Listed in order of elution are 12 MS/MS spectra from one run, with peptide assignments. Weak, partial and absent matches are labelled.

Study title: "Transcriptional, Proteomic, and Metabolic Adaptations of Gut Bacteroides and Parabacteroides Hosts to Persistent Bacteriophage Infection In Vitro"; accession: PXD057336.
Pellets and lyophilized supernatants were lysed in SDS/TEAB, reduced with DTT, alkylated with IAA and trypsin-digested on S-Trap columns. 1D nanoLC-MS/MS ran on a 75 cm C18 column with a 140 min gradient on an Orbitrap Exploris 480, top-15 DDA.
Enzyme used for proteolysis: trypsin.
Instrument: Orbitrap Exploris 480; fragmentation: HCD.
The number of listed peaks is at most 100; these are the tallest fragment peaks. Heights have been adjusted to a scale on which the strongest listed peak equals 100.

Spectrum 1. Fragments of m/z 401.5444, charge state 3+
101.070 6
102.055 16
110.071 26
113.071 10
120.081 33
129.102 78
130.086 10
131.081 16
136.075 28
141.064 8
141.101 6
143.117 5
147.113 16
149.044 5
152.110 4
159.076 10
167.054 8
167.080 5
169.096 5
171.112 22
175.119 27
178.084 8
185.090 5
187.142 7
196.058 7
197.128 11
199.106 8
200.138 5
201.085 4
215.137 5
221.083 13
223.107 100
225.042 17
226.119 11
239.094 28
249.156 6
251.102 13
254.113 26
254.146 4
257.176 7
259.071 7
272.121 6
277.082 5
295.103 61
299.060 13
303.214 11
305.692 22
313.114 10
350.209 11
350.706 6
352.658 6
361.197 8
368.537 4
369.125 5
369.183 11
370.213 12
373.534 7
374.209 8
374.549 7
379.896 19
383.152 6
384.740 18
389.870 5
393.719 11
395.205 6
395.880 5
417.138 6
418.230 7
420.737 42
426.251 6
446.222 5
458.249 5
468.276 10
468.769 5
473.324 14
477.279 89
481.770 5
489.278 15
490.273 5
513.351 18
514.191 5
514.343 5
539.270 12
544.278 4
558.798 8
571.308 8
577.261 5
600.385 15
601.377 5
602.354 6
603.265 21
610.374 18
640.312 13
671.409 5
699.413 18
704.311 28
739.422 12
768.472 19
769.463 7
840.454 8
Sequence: GTEM[+15.9949]PASPIRK (90%)
Bond coverage: 8 of 10
Marked peaks: y1-H2O at 129.102; y7 at 768.472; y4 at 513.351; y7++ at 384.740; a2 at 131.081; Imm-E at 102.055; y1 at 147.113; y5 at 600.385; y2 at 303.214; b2 at 159.076; y1-NH3 at 130.086; b2-H2O at 141.064; y4++ at 257.176; b4-H2O at 417.138; y8++ at 458.249; y6 at 671.409; b5-H2O at 514.191; y3-NH3++ at 200.138; y2++ at 152.110

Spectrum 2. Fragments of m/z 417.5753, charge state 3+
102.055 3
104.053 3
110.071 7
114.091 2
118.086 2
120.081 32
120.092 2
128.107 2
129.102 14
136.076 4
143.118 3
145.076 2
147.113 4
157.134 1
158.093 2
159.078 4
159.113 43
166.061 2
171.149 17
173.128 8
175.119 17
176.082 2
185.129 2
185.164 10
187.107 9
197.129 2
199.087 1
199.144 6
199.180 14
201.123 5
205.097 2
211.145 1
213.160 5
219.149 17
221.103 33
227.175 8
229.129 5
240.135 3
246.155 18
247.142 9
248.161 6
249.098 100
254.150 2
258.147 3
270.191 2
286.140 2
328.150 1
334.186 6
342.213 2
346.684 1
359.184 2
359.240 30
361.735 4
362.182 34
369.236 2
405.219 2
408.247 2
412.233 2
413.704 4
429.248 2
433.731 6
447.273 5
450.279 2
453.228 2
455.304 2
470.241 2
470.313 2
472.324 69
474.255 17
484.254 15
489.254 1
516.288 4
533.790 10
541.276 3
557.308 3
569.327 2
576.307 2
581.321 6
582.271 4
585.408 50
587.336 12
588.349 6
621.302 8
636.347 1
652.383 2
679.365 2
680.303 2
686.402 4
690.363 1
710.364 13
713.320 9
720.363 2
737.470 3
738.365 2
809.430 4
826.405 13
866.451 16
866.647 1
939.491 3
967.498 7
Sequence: VVLLLGDEHQK (90%)
Bond coverage: 7 of 10
Marked peaks: a2 at 171.149; y1-H2O at 129.102; y7 at 826.405; y6 at 713.320; Imm-H at 110.071; b2 at 199.144; y7++ at 413.704; y1 at 147.113; y4 at 541.276; y8 at 939.491; Imm-E at 102.055; y2-NH3 at 258.147; y8++ at 470.241; y3 at 412.233
Probable co-eluting peptide: SVVTGVEMFRK, charge 3, m/z 418.23; its peaks: b2 at 187.107; y3 at 450.279; y4 at 581.321; y5 at 710.364; y6 at 809.430; y7 at 866.451; y8 at 967.498

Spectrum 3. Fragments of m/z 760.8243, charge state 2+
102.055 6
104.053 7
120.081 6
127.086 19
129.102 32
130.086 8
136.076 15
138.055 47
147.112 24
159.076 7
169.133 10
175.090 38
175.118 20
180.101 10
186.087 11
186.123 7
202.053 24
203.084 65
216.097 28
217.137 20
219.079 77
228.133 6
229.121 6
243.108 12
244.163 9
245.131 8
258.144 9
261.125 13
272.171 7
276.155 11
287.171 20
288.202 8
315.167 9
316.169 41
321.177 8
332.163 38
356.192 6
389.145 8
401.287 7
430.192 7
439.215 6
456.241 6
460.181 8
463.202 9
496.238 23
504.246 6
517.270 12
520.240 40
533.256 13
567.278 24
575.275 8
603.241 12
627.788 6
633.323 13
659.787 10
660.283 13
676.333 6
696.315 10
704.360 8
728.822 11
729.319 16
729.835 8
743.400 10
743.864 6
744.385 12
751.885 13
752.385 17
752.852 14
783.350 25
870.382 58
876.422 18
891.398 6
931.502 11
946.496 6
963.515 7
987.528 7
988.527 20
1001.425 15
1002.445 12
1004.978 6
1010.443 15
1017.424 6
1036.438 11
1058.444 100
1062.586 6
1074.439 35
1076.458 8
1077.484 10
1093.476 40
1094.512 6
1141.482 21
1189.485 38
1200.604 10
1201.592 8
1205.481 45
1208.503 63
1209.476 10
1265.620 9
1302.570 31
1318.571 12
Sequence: AM[+15.9949]IMGMSSEAGYEK (75%); or AMIM[+15.9949]GMSSEAGYEK (25%)
Marked peaks for the leading candidate: y10 at 1058.444; b2 at 219.079; y8 at 870.382; b3 at 332.163; y11 at 1189.485; y1-H2O at 129.102; y12 at 1302.570; y7 at 783.350; y1 at 147.112; y5 at 567.278; y4 at 496.238; precursor-CH4SO++ iso1 at 729.319; y9 at 1001.425; Imm-Y at 136.076; y2 at 276.155; precursor-CH4SO++ at 728.822; y6 at 696.315; y2-H2O at 258.144; b4 at 463.202; y1-NH3 at 130.086; Imm-M at 104.053; y3 at 439.215; Imm-E at 102.055

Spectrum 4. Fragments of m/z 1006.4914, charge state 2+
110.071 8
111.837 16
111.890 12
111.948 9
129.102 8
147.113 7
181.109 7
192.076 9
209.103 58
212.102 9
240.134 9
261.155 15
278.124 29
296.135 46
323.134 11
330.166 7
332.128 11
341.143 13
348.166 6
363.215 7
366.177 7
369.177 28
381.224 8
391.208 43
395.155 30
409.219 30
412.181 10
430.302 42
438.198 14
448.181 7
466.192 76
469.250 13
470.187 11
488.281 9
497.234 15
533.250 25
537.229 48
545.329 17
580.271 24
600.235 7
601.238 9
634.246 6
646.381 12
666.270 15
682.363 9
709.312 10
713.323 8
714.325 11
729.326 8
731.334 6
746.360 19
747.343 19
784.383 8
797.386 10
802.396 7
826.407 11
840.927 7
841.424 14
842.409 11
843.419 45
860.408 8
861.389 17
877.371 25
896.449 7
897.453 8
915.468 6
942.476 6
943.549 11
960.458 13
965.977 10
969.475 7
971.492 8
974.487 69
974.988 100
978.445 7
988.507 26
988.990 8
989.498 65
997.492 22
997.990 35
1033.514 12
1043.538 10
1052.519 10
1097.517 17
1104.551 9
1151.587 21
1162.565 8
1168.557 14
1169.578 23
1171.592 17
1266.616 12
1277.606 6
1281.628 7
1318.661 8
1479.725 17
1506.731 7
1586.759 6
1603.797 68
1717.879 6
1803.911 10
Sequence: MAELGTQLAHVDGGVPNM[+15.9949]R (99%)
Bond coverage: 9 of 18
Marked peaks: precursor-CH4SO++ iso1 at 974.988; precursor-CH4SO++ at 974.487; y4 at 533.250; b11 at 1151.587; y7 at 746.360; b15 at 1479.725; y10 at 1097.517; y8 at 861.389; y11 at 1168.557; y16++ iso1 at 841.424; y4-CH4SO at 469.250; y9 at 960.458; b12 at 1266.616; y10-CH4SO at 1033.514; b3 at 332.128; b8-H2O at 826.407; b10 at 1052.519; y8-CH4SO at 797.386; y7-CH4SO at 682.363; y11-CH4SO at 1104.551; Imm-H at 110.071; y15++ at 784.383; b9-H2O at 897.453; b7-H2O at 713.323; y12 at 1281.628; y16++ at 840.927; y17-H2O++ at 896.449; b7 at 731.334; b9 at 915.468

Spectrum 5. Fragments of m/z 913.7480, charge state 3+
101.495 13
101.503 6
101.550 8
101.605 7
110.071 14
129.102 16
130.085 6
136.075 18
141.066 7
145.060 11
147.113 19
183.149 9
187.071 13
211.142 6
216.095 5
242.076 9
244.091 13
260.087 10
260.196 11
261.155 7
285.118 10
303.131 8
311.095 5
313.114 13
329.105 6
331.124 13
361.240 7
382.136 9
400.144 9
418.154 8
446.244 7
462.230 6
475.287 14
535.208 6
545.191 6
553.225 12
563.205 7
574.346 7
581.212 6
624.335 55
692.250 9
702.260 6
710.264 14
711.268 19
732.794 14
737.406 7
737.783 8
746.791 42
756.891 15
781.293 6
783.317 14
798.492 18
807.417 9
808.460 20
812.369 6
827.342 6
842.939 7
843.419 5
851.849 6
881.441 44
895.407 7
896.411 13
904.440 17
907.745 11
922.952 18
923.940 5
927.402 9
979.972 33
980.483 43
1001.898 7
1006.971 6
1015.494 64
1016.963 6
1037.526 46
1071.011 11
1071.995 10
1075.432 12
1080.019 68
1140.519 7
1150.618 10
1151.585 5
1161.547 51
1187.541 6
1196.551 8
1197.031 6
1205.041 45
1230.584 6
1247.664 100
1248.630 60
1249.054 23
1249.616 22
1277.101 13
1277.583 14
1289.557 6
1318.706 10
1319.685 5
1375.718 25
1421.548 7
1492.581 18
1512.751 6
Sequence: ADGSSYEANC[+57.0215]ATHGAPLGGDAYVNTIK (99%)
Bond coverage: 23 of 26
Marked peaks: y12 at 1247.664; y21++ at 1080.019; y20++ at 1015.494; y12++ at 624.335; y22++ at 1161.547; y10 at 1037.526; y23++ at 1205.041; b15++ at 746.791; y19++ at 979.972; y14 at 1375.718; y7 at 808.460; b14++ at 711.268; y1 at 147.113; y18++ at 922.952; b15 at 1492.581; Imm-Y at 136.075; y1-H2O at 129.102; y15++ at 756.891; y4 at 475.287; Imm-H at 110.071; b7 at 710.264; b2 at 187.071; y25++ at 1277.101; b3 at 244.091; b4-H2O at 313.114; b4 at 331.124; a6 at 553.225; y21-H2O++ at 1071.011; precursor-H2O+++ at 907.745; internal GS at 145.060; y2 at 260.196; internal DGS at 260.087; y11 at 1150.618; y13 at 1318.706; internal PL-CO at 183.149; internal DGS-H2O at 242.076; y16++ at 807.417; b5-H2O at 400.144; b7-H2O at 692.250; b5 at 418.154; b15-H2O++ at 737.783; y23-NH3++ at 1196.551; a4 at 303.131; b6-H2O at 563.205; y17++ at 842.939; b14 at 1421.548; b21++ at 1001.898; y5 at 574.346; y6 at 737.406; y3 at 361.240; b6 at 581.212; y1-NH3 at 130.085; b8 at 781.293; internal PL at 211.142; b14-H2O++ at 702.260; b17++ at 851.849; y15 at 1512.751; y20-NH3++ at 1006.971; a3 at 216.095

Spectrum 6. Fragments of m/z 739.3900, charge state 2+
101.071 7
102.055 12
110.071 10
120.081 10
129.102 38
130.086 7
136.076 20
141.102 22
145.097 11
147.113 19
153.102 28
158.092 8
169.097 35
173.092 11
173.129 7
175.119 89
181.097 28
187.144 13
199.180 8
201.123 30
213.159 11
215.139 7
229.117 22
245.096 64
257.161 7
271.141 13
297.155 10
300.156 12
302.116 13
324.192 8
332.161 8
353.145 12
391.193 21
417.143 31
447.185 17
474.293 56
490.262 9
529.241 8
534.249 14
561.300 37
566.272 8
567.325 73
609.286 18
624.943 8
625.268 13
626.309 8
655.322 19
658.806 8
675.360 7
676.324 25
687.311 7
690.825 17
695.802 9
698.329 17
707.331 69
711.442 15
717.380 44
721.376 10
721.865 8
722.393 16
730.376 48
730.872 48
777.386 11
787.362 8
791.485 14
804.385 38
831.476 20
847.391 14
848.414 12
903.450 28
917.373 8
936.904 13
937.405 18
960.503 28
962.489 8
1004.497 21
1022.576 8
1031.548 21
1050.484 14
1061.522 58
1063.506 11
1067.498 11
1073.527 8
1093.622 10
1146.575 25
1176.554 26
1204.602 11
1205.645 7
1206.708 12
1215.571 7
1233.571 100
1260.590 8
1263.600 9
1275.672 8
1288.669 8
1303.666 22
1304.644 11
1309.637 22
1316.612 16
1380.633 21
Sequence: TAGDADRFGISLVR (99%)
Bond coverage: 6 of 13
Marked peaks: y1 at 175.119; y10++ at 567.325; y8++ at 474.293; precursor-NH3++ at 730.872; b13 at 1303.666; y7 at 791.485; a2 at 145.097; b12 at 1204.602; b2 at 173.092; Imm-F at 120.081; a13 at 1275.672; y12-NH3 at 1288.669; y1-NH3 at 158.092; y2-NH3 at 257.161; b7 at 687.311

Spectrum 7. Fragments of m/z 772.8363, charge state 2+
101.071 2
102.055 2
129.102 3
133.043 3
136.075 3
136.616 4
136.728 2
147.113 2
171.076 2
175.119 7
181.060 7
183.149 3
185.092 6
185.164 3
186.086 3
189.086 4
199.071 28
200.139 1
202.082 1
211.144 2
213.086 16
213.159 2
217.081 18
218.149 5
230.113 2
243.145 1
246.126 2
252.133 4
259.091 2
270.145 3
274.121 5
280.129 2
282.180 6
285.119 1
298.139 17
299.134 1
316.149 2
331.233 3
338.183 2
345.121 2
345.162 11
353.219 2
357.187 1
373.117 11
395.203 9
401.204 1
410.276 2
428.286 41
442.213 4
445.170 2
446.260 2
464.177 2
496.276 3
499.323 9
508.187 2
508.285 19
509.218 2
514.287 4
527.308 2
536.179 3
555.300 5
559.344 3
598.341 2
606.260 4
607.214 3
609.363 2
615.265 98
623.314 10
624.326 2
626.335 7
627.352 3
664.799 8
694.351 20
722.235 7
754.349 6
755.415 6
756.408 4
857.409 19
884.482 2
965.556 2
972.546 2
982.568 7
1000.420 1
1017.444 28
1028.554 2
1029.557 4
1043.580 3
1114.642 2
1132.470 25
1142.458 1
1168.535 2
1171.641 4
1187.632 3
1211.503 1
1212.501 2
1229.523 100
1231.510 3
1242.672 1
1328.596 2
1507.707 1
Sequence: ESVPDC[+57.0215]YADLGYR (99%)
Bond coverage: 11 of 12
Marked peaks: y10 at 1229.523; y10++ at 615.265; y8 at 1017.444; b2-H2O at 199.071; y9 at 1132.470; y6 at 694.351; y7 at 857.409; y4 at 508.285; b2 at 217.081; b3-H2O at 298.139; internal PD at 213.086; internal PDC[+57.0215] at 373.117; y5 at 623.314; y3 at 395.203; y11++ at 664.799; y1 at 175.119; internal PD-CO at 185.092; y10-H2O++ at 606.260; a2 at 189.086; internal PDC[+57.0215]Y at 536.179; Imm-C(cam) at 133.043; Imm-Y at 136.075; internal PDC[+57.0215]YA at 607.214; b3 at 316.149; y10-NH3 at 1212.501; a1 at 102.055; y2 at 338.183; y11 at 1328.596; y10-H2O at 1211.503; y8-NH3 at 1000.420

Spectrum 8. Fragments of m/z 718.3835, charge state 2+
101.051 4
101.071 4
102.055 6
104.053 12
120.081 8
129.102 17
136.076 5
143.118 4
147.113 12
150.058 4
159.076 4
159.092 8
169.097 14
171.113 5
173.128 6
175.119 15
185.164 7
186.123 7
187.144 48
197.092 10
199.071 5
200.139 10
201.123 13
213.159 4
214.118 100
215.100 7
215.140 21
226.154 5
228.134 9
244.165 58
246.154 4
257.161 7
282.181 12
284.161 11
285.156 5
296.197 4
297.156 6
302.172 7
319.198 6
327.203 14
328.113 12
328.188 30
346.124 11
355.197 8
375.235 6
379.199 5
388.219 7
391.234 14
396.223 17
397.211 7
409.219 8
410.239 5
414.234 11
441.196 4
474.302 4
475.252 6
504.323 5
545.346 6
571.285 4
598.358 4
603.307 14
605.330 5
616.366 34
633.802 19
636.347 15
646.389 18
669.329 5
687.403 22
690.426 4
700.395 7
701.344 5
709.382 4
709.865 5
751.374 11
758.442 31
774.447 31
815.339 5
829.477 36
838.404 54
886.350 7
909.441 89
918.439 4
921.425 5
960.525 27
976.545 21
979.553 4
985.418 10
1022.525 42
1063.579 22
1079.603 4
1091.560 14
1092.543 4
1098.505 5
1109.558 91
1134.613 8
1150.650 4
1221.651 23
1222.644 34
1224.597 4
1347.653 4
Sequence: VNISLASDNIYAR (99%)
Bond coverage: 10 of 12
Marked peaks: b2 at 214.118; y10 at 1109.558; y8 at 909.441; y7 at 838.404; y9 at 1022.525; y11 at 1222.644; b4-H2O at 396.223; y5 at 636.347; y1 at 175.119; y11-NH3++ at 603.307; b3 at 327.203; internal IS at 201.123; b4 at 414.234; y6 at 751.374; b2-NH3 at 197.092; internal NI-CO at 200.139; internal NI at 228.134; y3 at 409.219; a2 at 186.123; b4-NH3 at 397.211; internal IS-CO at 173.128; Imm-Y at 136.076; precursor-NH3++ at 709.865; y2 at 246.154; internal AS at 159.076; b6 at 598.358
Probable co-eluting peptide: TLSASFAAAPSITAK, charge 2, m/z 718.39; its peaks: y1 at 147.113; b2 at 215.140; b3 at 302.172; y3 at 319.198; y6 at 616.366; y7 at 687.403; y8 at 758.442; y9 at 829.477; y10 at 976.545; y11 at 1063.579; y12 at 1134.613; y13 at 1221.651

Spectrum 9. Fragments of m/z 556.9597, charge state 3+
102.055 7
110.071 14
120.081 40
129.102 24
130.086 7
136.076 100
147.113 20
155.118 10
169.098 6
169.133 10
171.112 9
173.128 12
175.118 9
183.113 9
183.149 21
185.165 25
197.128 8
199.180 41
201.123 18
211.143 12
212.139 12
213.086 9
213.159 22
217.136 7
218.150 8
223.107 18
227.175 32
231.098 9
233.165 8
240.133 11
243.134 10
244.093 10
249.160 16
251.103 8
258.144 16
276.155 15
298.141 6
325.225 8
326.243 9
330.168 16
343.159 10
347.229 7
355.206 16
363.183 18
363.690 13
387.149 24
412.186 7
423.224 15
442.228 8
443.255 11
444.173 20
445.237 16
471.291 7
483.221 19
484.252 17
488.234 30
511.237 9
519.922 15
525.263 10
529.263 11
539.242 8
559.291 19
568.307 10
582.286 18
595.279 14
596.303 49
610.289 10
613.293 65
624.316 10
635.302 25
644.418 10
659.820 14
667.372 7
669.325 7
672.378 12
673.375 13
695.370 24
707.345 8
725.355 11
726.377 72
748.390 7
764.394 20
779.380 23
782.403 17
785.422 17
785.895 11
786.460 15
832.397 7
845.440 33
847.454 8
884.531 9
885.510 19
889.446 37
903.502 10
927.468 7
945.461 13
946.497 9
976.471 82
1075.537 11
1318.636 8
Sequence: VPFEHLTPLFPDEK (99%)
Bond coverage: 7 of 13
Marked peaks: Imm-F at 120.081; y7 at 845.440; y4 at 488.234; y5 at 635.302; y1-H2O at 129.102; y1 at 147.113; y2-H2O at 258.144; y7++ at 423.224; y2 at 276.155; Imm-H at 110.071; a2 at 169.133; b2 at 197.128; y6 at 748.390; y1-NH3 at 130.086; Imm-E at 102.055

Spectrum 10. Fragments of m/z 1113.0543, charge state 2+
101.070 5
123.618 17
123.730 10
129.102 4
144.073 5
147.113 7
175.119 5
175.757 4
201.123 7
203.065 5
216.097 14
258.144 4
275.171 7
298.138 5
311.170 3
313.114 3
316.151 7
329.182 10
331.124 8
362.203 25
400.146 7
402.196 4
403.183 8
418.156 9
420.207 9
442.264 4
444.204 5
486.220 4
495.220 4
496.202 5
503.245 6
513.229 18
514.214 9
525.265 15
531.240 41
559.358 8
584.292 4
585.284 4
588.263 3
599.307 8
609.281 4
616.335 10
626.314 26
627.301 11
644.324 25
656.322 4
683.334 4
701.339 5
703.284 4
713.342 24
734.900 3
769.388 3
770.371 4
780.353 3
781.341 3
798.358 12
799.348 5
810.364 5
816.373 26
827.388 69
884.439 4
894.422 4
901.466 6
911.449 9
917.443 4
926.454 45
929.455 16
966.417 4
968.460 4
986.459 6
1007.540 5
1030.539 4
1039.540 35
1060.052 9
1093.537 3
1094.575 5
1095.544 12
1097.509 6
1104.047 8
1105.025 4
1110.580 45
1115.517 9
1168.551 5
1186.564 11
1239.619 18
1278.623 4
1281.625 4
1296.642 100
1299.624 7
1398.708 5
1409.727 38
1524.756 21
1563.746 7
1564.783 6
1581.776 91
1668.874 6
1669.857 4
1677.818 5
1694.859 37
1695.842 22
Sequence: LSDSQLGDLGEALVNSTYSQK (99%)
Bond coverage: 19 of 20
Marked peaks: y12 at 1296.642; y15 at 1581.776; y7 at 827.388; y8 at 926.454; y10 at 1110.580; b5 at 531.240; y13 at 1409.727; y16 at 1694.859; y9 at 1039.540; b8 at 816.373; y5 at 626.314; b6 at 644.324; y3 at 362.203; y6 at 713.342; y14 at 1524.756; y11 at 1239.619; b5-H2O at 513.229; b9 at 929.455; y4 at 525.265; internal SQ at 216.097; b8-H2O at 798.358; b6-NH3 at 627.301; b12 at 1186.564; internal SQL at 329.182; b11 at 1115.517; b9-H2O at 911.449; b5-NH3 at 514.214; internal SDSQ at 418.156; b4 at 403.183; internal DSQ at 331.124; precursor-H2O++ at 1104.047; y2 at 275.171; b2 at 201.123; b3 at 316.151; y1 at 147.113; a5 at 503.245; b11-H2O at 1097.509; a9 at 901.466; b12-H2O at 1168.551; b8-NH3 at 799.348; Imm-Q at 101.070; b7 at 701.339; y16-NH3 at 1677.818; b14 at 1398.708; internal SD at 203.065; y7-NH3 at 810.364; b3-H2O at 298.138; y12-H2O at 1278.623; y2-NH3 at 258.144; y5-NH3 at 609.281; y1-H2O at 129.102; b7-H2O at 683.334; b13-H2O at 1281.625; internal VNST at 402.196; b10-H2O at 968.460; internal SQL-H2O at 311.170; internal DSQ-H2O at 313.114

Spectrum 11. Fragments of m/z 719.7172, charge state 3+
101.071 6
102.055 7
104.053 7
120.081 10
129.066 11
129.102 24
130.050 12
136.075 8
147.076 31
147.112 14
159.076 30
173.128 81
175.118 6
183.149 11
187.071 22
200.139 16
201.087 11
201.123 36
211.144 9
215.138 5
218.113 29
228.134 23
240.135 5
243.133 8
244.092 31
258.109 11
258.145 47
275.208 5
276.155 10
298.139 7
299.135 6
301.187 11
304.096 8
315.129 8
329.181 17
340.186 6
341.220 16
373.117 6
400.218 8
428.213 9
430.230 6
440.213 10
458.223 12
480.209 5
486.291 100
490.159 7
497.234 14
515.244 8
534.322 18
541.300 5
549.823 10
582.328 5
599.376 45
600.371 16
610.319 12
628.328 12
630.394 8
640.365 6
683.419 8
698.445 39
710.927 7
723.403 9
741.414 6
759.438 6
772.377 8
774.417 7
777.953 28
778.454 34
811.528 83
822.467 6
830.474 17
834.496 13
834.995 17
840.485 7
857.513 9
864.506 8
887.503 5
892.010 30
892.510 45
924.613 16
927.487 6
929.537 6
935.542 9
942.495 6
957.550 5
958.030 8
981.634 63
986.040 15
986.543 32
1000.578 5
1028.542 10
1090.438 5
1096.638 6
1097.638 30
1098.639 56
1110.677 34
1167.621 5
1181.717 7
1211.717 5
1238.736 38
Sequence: DAGMDILGAAFRPIPDELKK (90%)
Bond coverage: 7 of 19
Marked peaks: y16++ iso1 at 892.510; y14++ iso1 at 778.454; y18++ iso1 at 986.543; b3 at 244.092; a2 at 159.076; y16++ at 892.010; y14++ at 777.953; y1-H2O at 129.102; b2 at 187.071; y15++ iso1 at 834.995; y18++ at 986.040; y1 at 147.112; y15++ at 834.496; Imm-F at 120.081; Imm-E at 102.055; b5 at 490.159; Imm-M at 104.053; y2 at 275.208
Probable co-eluting peptide: SLGAEGILVLPIEK, charge 2, m/z 719.93; its peaks: b2 at 201.123; b3 at 258.145; y2 at 276.155; b4 at 329.181; b5 at 458.223; y4 at 486.291; b6 at 515.244; y5 at 599.376; b7 at 628.328; y6 at 698.445; b8 at 741.414; y7 at 811.528; b9 at 840.485; y8 at 924.613; y9 at 981.634; y10 at 1110.677; y11 at 1181.717; y12 at 1238.736

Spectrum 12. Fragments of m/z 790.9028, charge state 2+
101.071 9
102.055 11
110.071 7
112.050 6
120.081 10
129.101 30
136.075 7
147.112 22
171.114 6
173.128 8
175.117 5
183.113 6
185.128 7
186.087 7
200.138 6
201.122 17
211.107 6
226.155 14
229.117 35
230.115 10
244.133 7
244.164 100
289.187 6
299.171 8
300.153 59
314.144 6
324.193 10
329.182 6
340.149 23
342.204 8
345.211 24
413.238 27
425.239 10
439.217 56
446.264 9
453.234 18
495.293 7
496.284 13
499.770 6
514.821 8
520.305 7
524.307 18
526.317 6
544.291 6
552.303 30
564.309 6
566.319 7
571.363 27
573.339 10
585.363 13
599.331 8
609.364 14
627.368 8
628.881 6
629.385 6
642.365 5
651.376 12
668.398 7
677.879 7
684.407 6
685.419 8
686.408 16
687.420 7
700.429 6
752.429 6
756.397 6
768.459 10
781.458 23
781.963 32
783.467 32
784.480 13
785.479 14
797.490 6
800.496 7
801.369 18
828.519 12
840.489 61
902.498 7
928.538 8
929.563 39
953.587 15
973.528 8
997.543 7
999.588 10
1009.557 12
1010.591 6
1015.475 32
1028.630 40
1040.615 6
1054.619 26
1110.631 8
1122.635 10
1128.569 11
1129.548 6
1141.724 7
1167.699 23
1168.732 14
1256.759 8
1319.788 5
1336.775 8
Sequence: [-17.0265]-QVELIDVYNDYVK (90%)
Bond coverage: 6 of 12
Marked peaks: y8 at 1015.475; y1-H2O at 129.101; b3 at 340.149; y1 at 147.112; b4 at 453.234; y6 at 801.369; Imm-E at 102.055; y9 at 1128.569; a4 at 425.239; Imm-Q at 101.071; Imm-Y at 136.075; b5 at 566.319; b2 at 211.107; a2 at 183.113
Probable co-eluting peptide: DLAILTLGPIGNIAAK, charge 2, m/z 790.48; its peaks: b2 at 229.117; y3 at 289.187; b3 at 300.153; b4 at 413.238; y6 at 573.339; b6 at 627.368; y8 at 783.467; y9 at 840.489; y11 at 1054.619